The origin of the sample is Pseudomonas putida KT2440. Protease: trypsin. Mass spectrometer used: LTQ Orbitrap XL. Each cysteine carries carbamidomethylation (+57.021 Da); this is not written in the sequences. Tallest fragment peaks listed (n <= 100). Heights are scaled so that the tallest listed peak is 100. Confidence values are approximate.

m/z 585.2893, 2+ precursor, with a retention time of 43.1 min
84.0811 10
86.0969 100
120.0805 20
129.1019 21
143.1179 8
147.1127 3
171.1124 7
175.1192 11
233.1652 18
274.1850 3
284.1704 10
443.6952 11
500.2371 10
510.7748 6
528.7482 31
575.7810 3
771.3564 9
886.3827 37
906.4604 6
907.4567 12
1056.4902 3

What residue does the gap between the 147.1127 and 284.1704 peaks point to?
It works out to 137.0577, which fits histidine (H) (residue mass 137.0589).

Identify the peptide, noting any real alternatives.
LGIDCQAQHK (confidence 99%)

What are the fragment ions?
84.0811  K-NH3 immonium
86.0969  L/I immonium
129.1019  y1-H2O
143.1179  a2
147.1127  y1
171.1124  b2
284.1704  y2
443.6952  y7++
500.2371  y8++
528.7482  y9++
771.3564  y6
886.3827  y7
1056.4902  y9